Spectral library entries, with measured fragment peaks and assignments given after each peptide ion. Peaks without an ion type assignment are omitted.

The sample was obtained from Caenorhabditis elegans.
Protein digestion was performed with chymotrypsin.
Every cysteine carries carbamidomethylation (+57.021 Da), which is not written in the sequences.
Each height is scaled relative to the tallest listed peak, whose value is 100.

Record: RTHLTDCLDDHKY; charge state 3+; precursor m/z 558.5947
mass: 182.081; abundance: 9; annotation: y1 / mass: 198.112; abundance: 10; annotation: b3++ / mass: 225.099; abundance: 7; annotation: int DH-CO /
mass: 239.114; abundance: 6; annotation: int TH / mass: 253.094; abundance: 12; annotation: int DH / mass: 266.162; abundance: 17; annotation: int HK /
mass: 310.177; abundance: 15; annotation: y2 / mass: 367.221; abundance: 31; annotation: a3 / mass: 368.121; abundance: 10; annotation: int DDH /
mass: 381.189; abundance: 7; annotation: int DHK / mass: 395.216; abundance: 100; annotation: b3 / mass: 447.236; abundance: 19; annotation: y3 /
mass: 475.705; abundance: 5; annotation: y7++ / mass: 480.306; abundance: 14; annotation: a4 / mass: 496.217; abundance: 16; annotation: int DDHK /
mass: 508.301; abundance: 28; annotation: b4 / mass: 591.338; abundance: 14; annotation: b5-H2O / mass: 609.348; abundance: 18; annotation: b5 /
mass: 677.291; abundance: 10; annotation: y5 / mass: 706.365; abundance: 14; annotation: b6-H2O / mass: 724.376; abundance: 56; annotation: b6 /
mass: 790.375; abundance: 6; annotation: y6 / mass: 884.408; abundance: 10; annotation: b7 / mass: 950.404; abundance: 7; annotation: y7 /
mass: 980.471; abundance: 18; annotation: b8-NH3 / mass: 1065.431; abundance: 7; annotation: y8 / mass: 1112.520; abundance: 7; annotation: b9 /
mass: 1227.544; abundance: 15; annotation: b10
Reliability: 99%

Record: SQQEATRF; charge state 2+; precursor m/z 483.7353
mass: 101.071; abundance: 11; annotation: Q immonium / mass: 112.087; abundance: 5; annotation: R-NH3 immonium / mass: 120.081; abundance: 12; annotation: F immonium /
mass: 166.086; abundance: 10; annotation: y1 / mass: 198.087; abundance: 8; annotation: b2-H2O / mass: 216.098; abundance: 40; annotation: b2 /
mass: 305.161; abundance: 14; annotation: y2-NH3 / mass: 322.188; abundance: 11; annotation: y2 / mass: 406.209; abundance: 7; annotation: y3-NH3 /
mass: 423.236; abundance: 18; annotation: y3 / mass: 494.273; abundance: 54; annotation: y4 / mass: 623.316; abundance: 47; annotation: y5 /
mass: 733.363; abundance: 19; annotation: y6-H2O / mass: 751.375; abundance: 100; annotation: y6 / mass: 861.422; abundance: 6; annotation: y7-H2O /
mass: 862.404; abundance: 17; annotation: y7-NH3
Reliability: 99%

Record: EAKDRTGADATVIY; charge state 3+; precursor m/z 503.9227
mass: 136.076; abundance: 57; annotation: Y immonium / mass: 159.077; abundance: 6; annotation: int TG / mass: 173.092; abundance: 17; annotation: a2 /
mass: 173.129; abundance: 7; annotation: int TV-CO / mass: 182.081; abundance: 97; annotation: y1 / mass: 187.072; abundance: 4; annotation: int AD /
mass: 201.087; abundance: 6; annotation: b2 / mass: 201.124; abundance: 6; annotation: int TV / mass: 244.130; abundance: 7; annotation: int KD /
mass: 295.166; abundance: 15; annotation: y2 / mass: 426.200; abundance: 4; annotation: b4-H2O / mass: 811.407; abundance: 13; annotation: b8-H2O /
mass: 829.420; abundance: 3; annotation: b8 / mass: 916.449; abundance: 10; annotation: a9 / mass: 926.433; abundance: 52; annotation: b9-H2O /
mass: 944.444; abundance: 33; annotation: b9 / mass: 987.488; abundance: 13; annotation: a10 / mass: 997.474; abundance: 29; annotation: b10-H2O /
mass: 1015.487; abundance: 25; annotation: b10 / mass: 1088.534; abundance: 18; annotation: a11 / mass: 1098.518; abundance: 100; annotation: b11-H2O /
mass: 1116.529; abundance: 34; annotation: b11 / mass: 1187.601; abundance: 22; annotation: a12 / mass: 1197.590; abundance: 5; annotation: b12-H2O /
mass: 1215.596; abundance: 15; annotation: b12
Reliability: 99%

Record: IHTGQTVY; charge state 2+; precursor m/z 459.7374
mass: 101.071; abundance: 5; annotation: Q immonium / mass: 110.071; abundance: 31; annotation: H immonium / mass: 136.076; abundance: 67; annotation: Y immonium /
mass: 173.129; abundance: 21; annotation: int TV-CO / mass: 182.081; abundance: 100; annotation: y1 / mass: 201.124; abundance: 9; annotation: int TV /
mass: 223.156; abundance: 12; annotation: a2 / mass: 239.114; abundance: 20; annotation: int HT / mass: 251.151; abundance: 87; annotation: b2 /
mass: 281.149; abundance: 5; annotation: y2 / mass: 287.136; abundance: 13; annotation: int TGQ / mass: 334.188; abundance: 8; annotation: b3-H2O /
mass: 352.199; abundance: 28; annotation: b3 / mass: 388.183; abundance: 8; annotation: int TGQT / mass: 391.209; abundance: 5; annotation: b4-H2O /
mass: 424.195; abundance: 14; annotation: int HTGQ / mass: 509.284; abundance: 29; annotation: a5 / mass: 519.268; abundance: 15; annotation: b5-H2O /
mass: 537.279; abundance: 43; annotation: b5 / mass: 610.332; abundance: 11; annotation: a6 / mass: 620.315; abundance: 92; annotation: b6-H2O /
mass: 638.327; abundance: 34; annotation: b6 / mass: 719.384; abundance: 8; annotation: b7-H2O
Reliability: 99%

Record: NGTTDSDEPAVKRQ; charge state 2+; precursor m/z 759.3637
mass: 144.077; abundance: 3; annotation: a2 / mass: 159.076; abundance: 3; annotation: int GT / mass: 169.097; abundance: 3; annotation: int PA /
mass: 172.072; abundance: 11; annotation: b2 / mass: 185.092; abundance: 6; annotation: int TT-H2O / mass: 203.066; abundance: 5; annotation: int DS /
mass: 203.103; abundance: 3; annotation: int TT / mass: 217.082; abundance: 7; annotation: int TD / mass: 255.109; abundance: 8; annotation: b3-H2O /
mass: 273.119; abundance: 9; annotation: b3 / mass: 303.177; abundance: 12; annotation: y2 / mass: 356.156; abundance: 8; annotation: b4-H2O /
mass: 419.143; abundance: 3; annotation: int TDSD / mass: 431.273; abundance: 19; annotation: y3 / mass: 471.182; abundance: 3; annotation: b5-H2O /
mass: 489.194; abundance: 3; annotation: b5 / mass: 515.271; abundance: 5; annotation: y9++ / mass: 530.342; abundance: 6; annotation: y4 /
mass: 552.363; abundance: 4; annotation: int PAVKR / mass: 601.378; abundance: 6; annotation: y5 / mass: 623.310; abundance: 4; annotation: y11++ /
mass: 673.834; abundance: 3; annotation: y12++ / mass: 677.816; abundance: 3; annotation: b13-NH3++ / mass: 681.406; abundance: 11; annotation: y6-NH3 /
mass: 698.431; abundance: 100; annotation: y6 / mass: 702.342; abundance: 5; annotation: y13++ / mass: 802.286; abundance: 3; annotation: b8-H2O /
mass: 809.464; abundance: 8; annotation: y7-H2O / mass: 827.475; abundance: 46; annotation: y7 / mass: 942.501; abundance: 23; annotation: y8 /
mass: 1012.516; abundance: 3; annotation: y9-NH3 / mass: 1029.533; abundance: 39; annotation: y9 / mass: 1126.542; abundance: 5; annotation: y10-H2O /
mass: 1144.559; abundance: 36; annotation: y10 / mass: 1227.592; abundance: 3; annotation: y11-H2O / mass: 1245.607; abundance: 40; annotation: y11 /
mass: 1346.652; abundance: 5; annotation: y12
Reliability: 99%